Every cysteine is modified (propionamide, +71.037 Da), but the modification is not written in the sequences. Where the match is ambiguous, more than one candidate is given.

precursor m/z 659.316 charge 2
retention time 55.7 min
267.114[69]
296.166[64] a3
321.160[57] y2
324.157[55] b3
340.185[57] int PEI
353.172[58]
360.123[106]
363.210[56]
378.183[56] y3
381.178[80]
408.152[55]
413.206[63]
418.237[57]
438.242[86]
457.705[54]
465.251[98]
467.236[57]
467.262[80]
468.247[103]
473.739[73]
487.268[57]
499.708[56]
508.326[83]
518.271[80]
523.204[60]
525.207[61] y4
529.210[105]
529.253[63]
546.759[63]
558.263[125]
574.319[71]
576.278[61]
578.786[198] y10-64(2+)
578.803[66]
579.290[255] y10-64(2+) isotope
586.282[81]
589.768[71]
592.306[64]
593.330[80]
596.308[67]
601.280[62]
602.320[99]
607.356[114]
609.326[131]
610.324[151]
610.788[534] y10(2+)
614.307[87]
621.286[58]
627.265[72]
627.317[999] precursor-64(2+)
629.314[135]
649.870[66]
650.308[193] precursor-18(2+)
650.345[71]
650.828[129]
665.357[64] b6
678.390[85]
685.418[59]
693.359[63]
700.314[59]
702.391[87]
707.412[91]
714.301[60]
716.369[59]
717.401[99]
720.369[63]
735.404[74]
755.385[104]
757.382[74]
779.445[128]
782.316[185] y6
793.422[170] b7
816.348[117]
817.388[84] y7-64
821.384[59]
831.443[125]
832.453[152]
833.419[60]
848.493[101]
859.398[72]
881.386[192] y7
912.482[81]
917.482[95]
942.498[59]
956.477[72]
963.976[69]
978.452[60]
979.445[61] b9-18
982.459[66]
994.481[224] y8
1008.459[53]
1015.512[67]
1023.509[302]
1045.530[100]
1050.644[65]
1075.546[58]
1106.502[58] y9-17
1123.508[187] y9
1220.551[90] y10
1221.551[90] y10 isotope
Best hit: PPEIVEQM[Oxidation]GCK
ID confidence: confident
Modified residues: oxidation on M8 | Formula: C55H92N14O19S2 | Calculated mass: 1316.6105 Da | Matched intensity: 38% | Cleavages seen: 9 of 10 | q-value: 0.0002 | Protein: Vesicle-fusing ATPase (NSF, P46459) | Protein positions: 241-251 | Organism: Homo sapiens | Measured neutral mass: 1316.617 Da | Specificity: one end was not made by the enzyme | Residues whose order the peaks leave open: C10-K11

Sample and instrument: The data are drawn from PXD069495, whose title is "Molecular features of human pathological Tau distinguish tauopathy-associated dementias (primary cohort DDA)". Sample origin: Homo sapiens. Conditions of this sample: material: cerebral cortex; clinical group: Alzheimer disease; extract: sarkosyl-insoluble fraction. Proteolysis was carried out with trypsin. MS used: timsTOF Pro.